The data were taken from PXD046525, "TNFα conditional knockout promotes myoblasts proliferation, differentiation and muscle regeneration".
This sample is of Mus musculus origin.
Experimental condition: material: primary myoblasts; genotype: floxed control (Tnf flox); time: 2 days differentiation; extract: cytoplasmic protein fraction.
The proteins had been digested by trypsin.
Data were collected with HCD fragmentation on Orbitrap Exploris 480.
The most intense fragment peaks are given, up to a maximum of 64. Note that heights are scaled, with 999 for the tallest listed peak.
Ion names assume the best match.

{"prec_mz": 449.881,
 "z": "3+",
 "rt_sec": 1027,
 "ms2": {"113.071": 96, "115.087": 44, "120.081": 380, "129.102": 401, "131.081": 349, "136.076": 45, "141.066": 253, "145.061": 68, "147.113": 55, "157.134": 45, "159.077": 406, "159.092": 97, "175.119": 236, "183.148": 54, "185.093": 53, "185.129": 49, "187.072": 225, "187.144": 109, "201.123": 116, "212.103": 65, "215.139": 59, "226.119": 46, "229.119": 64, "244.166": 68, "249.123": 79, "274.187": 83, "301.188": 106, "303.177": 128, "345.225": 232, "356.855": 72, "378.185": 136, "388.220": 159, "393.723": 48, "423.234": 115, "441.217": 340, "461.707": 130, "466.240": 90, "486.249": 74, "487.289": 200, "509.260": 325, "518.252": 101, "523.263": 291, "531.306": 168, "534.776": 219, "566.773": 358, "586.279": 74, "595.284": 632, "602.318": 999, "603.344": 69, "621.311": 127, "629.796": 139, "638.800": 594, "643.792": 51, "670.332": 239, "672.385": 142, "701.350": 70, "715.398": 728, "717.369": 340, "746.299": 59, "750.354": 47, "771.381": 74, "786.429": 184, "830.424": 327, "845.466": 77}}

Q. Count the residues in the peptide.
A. A total of 13 residues.

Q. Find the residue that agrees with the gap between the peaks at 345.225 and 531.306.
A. The residue mass of tryptophan (W) is 186.079, which matches the gap of 186.081.

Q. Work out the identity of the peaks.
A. 175.119 y(1) +R; 274.187 y(2) +V; 345.225 y(3) +A; 531.306 y(4) +W; 717.369 y(6) +DA; 845.466 y(7) +K; 423.234 y(7) 2+; 509.260 y(9) 2+ +GD; 566.773 y(10) 2+ +D; 378.185 y(10) 3+; 595.284 y(11) 2+ +G; 638.800 y(12) 2+ +S; 159.077 b(2) +AS; 746.299 b(8); 586.279 y(11)-H2O 2+; 629.796 y(12)-H2O 2+; 141.066 b(2)-H2O; 131.081 a(2); 159.092 W immonium

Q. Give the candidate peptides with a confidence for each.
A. ASGDGDKDAWAVR
Confidence: secure, 99%
Lower-ranked matches: none